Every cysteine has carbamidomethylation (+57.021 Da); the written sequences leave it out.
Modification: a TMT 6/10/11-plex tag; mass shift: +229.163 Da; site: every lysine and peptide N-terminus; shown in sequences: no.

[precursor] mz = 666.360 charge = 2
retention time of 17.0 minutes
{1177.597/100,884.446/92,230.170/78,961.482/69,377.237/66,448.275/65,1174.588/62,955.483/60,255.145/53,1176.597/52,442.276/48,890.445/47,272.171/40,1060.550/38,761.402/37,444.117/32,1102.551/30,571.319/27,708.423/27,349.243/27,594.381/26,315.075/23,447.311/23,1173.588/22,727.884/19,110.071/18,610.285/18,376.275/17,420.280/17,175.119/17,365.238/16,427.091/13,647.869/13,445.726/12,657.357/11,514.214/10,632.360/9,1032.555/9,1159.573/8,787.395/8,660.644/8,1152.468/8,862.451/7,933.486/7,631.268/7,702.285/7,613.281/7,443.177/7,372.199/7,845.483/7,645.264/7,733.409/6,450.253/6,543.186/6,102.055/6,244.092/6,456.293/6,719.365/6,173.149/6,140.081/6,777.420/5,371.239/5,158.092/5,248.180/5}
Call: FAPSEEAVPR
Match confidence: 99%
Could also be: none
Formula: C57[13C]4H95N14[15N]O18
Calculated mass: 1330.7084 Da
Explained intensity: 58%
Bond coverage: 9 of 9
From protein: Glutathione synthetase (CTHT_0023990, G0S540)
Order taken from the database: none
Fragment ions: {"imm E": 102.06, "y1-NH3": 158.09, "y1": 175.12, "tag ion": 230.17, "y2-NH3": 255.15, "y2": 272.17, "a1": 349.24, "y3": 371.24, "b1": 377.24, "a2": 420.28, "y4": 442.28, "internal-PSEE": 443.18, "b2": 448.28, "internal-PSEEA": 514.21, "y5": 571.32, "internal-PSEEAV": 613.28, "b4": 632.36, "parent-H2O 2+": 657.36, "a5": 733.41, "b5": 761.40, "y7": 787.40, "a6": 862.45, "y8": 884.45, "b6": 890.45, "a7": 933.49, "y9": 955.48, "b7": 961.48, "a8": 1032.56, "b8": 1060.55}

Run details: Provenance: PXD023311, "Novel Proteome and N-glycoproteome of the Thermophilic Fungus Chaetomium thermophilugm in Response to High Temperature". Taxon: Thermochaetoides thermophila. Experimental condition: strain: CGMCC 3.17990; material: mycelium; medium: CCM medium; time: 3 days growth; temperature: 30, 50 and 55 °C mixed in one TMT set; fraction: 10. Cleavage enzyme: trypsin. Instrument = Q Exactive Plus; fragmentation = HCD.